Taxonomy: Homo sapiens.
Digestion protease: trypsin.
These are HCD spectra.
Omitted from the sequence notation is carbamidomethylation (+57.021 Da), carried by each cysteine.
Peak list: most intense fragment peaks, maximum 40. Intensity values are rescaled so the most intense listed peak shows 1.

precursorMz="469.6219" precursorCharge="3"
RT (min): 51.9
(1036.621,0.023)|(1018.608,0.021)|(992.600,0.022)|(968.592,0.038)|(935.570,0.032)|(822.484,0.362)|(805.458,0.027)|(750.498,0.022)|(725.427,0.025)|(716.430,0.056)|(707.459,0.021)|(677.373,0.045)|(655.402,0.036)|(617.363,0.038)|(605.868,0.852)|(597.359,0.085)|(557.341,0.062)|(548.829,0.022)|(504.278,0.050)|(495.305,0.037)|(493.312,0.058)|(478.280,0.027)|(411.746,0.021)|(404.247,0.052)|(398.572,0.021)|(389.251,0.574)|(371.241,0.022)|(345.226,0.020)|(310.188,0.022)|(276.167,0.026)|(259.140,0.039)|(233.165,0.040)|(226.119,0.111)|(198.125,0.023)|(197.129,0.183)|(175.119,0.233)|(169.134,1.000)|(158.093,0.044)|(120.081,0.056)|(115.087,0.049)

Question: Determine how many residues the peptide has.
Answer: Its length is 12 residues.

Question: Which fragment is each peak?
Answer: 175.119: y1; 276.167: y2; 389.251: y3; 504.278: y4; 617.363: y5; 716.430: y6; 493.312: y8²⁺; 557.341: y9²⁺; 605.868: y10²⁺; 404.247: y10³⁺; 655.402: y11²⁺; 197.129: b2; 1018.608: b9; 158.093: y1-NH3; 259.140: y2-NH3; 371.241: y3-H2O; 968.592: y8-NH3; 548.829: y9-NH3²⁺; 597.359: y10-NH3²⁺; 169.134: a2; 198.125: internal PQ-CO; 226.119: internal PQ; 495.305: internal PQLR; 707.459: internal PQLRVL

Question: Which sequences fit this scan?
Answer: PVPQLRVLDLTR - almost certain